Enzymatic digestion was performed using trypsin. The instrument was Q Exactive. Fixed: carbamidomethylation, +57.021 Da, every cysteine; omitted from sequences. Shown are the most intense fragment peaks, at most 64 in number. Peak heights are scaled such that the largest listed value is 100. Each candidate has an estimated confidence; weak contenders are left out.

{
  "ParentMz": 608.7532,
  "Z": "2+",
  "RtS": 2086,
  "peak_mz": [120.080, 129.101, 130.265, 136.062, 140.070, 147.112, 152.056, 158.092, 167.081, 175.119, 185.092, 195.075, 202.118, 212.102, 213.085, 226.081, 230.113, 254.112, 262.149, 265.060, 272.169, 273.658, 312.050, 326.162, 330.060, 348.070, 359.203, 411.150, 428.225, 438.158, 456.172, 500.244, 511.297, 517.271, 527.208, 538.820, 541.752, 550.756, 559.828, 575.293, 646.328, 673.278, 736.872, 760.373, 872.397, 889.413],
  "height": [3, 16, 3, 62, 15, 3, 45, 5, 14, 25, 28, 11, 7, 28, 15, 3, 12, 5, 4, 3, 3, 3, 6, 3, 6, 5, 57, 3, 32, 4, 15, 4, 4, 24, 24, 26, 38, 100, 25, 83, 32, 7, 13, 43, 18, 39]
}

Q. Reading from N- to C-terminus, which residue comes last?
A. Arginine, symbol R.

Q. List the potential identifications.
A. QTENAFS[+79.9663]PSR (0.99)

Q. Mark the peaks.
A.
120.08: imm F
158.09: y1-NH3
167.08: PS-H2O internal
175.12: y1
185.09: PS internal
202.12: a2
212.10: b2-H2O
213.09: b2-NH3
230.11: b2
262.15: y2
265.06: S[+79.9663]P internal
359.20: y3
428.23: y4-H3PO4
456.17: b4-NH3
527.21: b5-NH3
575.29: y5-H3PO4
646.33: y6-H3PO4
760.37: y7-H3PO4
889.41: y8-H3PO4

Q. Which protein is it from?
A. Caldesmon 1 (Cald1, E9QA16), residues 248 to 257.

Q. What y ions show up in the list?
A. y1, y2 and y3.

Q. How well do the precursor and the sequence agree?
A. Expected m/z 608.7533; deviation -0.2 ppm.

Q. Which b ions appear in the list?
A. b2.